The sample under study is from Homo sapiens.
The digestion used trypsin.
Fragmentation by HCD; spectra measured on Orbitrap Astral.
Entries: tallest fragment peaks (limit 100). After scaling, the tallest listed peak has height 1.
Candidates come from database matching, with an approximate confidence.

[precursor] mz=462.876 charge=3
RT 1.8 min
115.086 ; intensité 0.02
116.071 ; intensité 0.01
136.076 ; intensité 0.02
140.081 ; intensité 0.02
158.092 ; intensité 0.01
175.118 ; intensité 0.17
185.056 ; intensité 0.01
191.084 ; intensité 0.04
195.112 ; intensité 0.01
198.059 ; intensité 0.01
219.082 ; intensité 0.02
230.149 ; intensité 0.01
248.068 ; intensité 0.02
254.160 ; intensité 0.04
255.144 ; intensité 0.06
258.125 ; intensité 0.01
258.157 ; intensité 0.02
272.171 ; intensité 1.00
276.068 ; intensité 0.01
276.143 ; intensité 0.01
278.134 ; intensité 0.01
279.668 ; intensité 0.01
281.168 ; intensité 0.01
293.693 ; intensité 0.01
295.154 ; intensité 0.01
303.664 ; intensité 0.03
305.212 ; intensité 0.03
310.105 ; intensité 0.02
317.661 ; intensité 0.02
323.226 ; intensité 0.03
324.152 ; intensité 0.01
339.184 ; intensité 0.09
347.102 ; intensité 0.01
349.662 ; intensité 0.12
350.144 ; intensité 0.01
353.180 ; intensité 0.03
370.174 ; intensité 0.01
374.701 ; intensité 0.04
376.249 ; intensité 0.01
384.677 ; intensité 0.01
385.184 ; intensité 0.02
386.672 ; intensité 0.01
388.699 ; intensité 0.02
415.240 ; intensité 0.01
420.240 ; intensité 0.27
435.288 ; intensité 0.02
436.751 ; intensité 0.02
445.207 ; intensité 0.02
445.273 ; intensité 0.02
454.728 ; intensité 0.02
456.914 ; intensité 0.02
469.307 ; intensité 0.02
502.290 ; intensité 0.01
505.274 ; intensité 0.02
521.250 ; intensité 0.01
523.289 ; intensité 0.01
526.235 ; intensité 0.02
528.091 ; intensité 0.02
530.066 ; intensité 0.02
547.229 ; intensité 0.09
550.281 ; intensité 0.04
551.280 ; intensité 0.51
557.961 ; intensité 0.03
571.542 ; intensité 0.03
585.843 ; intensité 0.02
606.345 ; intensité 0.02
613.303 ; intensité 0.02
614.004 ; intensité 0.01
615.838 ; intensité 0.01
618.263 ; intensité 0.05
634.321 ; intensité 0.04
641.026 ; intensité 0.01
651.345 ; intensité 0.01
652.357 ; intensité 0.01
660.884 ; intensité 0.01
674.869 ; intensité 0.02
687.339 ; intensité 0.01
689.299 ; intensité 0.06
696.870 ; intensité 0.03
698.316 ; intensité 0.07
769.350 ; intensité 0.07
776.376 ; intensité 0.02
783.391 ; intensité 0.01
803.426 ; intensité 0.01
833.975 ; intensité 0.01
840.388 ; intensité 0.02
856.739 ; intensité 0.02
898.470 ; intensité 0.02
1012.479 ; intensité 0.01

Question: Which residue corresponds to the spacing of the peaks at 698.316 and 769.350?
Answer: Delta = 71.034; match: alanine (A) (residue mass 71.037).

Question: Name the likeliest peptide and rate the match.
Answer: [TMTpro]-N[Deamidated]MM[Oxidation]AAC[Carbamidomethyl]DPR (prob. 0.99)

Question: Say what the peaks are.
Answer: y(1)-NH3 (158.09) | y(1) (175.12) | y(2)-H2O (254.16) | y(2)-NH3 (255.14) | y(2) (272.17) | cleaved tag (305.21) | int. AC[Carbamidomethyl]D (347.10) | y(3)-NH3 (370.17) | b(1) (420.24) | a(2) (523.29) | y(4) (547.23) | b(2) (551.28) | y(5) (618.26) | b(3)-CH4SO (634.32) | y(6) (689.30) | b(3) (698.32) | b(4) (769.35) | b(5) (840.39)

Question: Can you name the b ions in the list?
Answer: b1, b2, b3, b4 and b5.

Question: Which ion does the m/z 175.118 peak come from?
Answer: At m/z 175.118: y(1), corresponding to the last residue (R), charge 1+.

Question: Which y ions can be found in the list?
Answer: y1, y2, y4, y5 and y6.

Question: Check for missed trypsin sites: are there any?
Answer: None present.